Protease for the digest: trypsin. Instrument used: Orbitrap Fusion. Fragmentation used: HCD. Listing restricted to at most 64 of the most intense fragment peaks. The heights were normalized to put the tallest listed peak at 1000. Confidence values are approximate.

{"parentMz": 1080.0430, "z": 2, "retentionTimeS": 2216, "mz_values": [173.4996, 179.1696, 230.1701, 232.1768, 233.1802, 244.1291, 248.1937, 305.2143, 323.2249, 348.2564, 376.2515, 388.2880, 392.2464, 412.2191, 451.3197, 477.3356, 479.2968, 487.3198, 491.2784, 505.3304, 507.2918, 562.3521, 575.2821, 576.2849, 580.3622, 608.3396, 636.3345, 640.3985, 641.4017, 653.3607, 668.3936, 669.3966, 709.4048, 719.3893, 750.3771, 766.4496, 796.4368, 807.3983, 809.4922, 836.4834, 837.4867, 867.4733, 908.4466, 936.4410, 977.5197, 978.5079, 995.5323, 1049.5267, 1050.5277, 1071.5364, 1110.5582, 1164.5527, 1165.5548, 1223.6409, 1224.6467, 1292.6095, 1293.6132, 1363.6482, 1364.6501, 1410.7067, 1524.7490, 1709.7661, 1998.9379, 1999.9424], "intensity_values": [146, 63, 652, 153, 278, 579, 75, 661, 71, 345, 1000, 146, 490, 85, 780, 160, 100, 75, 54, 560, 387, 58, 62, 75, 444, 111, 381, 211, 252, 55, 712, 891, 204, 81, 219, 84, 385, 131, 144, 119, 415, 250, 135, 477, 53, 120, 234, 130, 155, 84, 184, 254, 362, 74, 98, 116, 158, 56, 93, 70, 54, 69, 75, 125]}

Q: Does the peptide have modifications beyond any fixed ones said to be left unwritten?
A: Yes. Reportable: a TMTpro tag on the N-terminus and a TMTpro tag on K14.

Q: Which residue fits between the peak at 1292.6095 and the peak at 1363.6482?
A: They sit 71.0387 apart, and that matches alanine (A) (residue mass 71.0371).

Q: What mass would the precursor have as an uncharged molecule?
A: Computed: 2158.071 Da. Method: (m/z − 1.00728) × 2.

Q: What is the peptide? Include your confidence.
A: [+304.2071]-AMENGEIDQASEEK[+304.2071] (secure)

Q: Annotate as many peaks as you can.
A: 305.2143 -> intact tag | 348.2564 -> a1 | 376.2515 -> b1 | 451.3197 -> y1 | 479.2968 -> a2 | 507.2918 -> b2 | 562.3521 -> y2-H2O | 580.3622 -> y2 | 608.3396 -> a3 | 636.3345 -> b3 | 709.4048 -> y3 | 750.3771 -> b4 | 796.4368 -> y4 | 807.3983 -> b5 | 867.4733 -> y5 | 908.4466 -> a6 | 936.4410 -> b6 | 977.5197 -> y6-H2O | 978.5079 -> y6-NH3 | 995.5323 -> y6 | 1049.5267 -> b7 | 1050.5277 -> b7 13C | 1071.5364 -> prec-NH3++ | 1110.5582 -> y7 | 1164.5527 -> b8 | 1165.5548 -> b8 13C | 1223.6409 -> y8 | 1224.6467 -> y8 13C | 1292.6095 -> b9 | 1293.6132 -> b9 13C | 1363.6482 -> b10 | 1364.6501 -> b10 13C

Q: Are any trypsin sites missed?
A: No.

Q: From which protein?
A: Oxysterol-binding protein-related protein 1 (Osbpl1a, Q8K4M9), residues 880 to 893.